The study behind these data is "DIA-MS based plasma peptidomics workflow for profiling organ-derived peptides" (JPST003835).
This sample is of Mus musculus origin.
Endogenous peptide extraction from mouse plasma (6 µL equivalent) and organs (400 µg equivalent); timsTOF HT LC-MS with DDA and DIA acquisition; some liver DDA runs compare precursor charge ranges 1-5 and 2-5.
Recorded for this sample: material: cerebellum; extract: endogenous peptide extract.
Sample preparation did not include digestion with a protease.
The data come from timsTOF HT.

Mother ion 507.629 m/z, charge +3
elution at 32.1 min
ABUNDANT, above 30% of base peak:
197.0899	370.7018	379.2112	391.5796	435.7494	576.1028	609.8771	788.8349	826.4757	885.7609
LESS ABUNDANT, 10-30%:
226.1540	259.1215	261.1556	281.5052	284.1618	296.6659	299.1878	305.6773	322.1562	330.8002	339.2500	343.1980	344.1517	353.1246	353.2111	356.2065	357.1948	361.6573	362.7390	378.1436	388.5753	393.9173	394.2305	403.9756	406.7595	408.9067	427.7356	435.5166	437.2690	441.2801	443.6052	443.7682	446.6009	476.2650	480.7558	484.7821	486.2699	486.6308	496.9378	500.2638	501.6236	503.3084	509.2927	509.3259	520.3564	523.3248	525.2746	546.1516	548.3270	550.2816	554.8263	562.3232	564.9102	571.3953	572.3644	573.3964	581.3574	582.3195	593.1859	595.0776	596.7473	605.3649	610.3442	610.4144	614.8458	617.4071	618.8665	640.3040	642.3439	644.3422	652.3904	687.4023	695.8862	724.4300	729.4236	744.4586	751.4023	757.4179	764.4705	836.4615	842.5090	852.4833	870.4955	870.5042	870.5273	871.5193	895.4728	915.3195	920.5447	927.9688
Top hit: RKSHTFLPKLFF - 0.90
PTMs: none; Molecular formula: C75H113N19O15; Monoisotopic mass: 1519.8664 Da; Intensity explained: 18%; From protein: 2',3'-cyclic-nucleotide 3'-phosphodiesterase (Cnp, P16330); Protein's organism: Mus musculus; Precursor neutral mass: 1519.865 Da; Residues whose order the peaks leave open: R1-H4, P8-K9, L10-F12
Labelled peaks: b5-H2O++ 296.67 | b5++ 305.68 | b6-NH3++ 370.70 | b6++ 379.21 | b7++ 435.75 | precursor-H2O+++ 501.62 | b4 509.29 | b9++ 548.33 | b5 610.34 | b6 757.42 | y6 764.47 | b7-H2O 852.48 | b7 870.50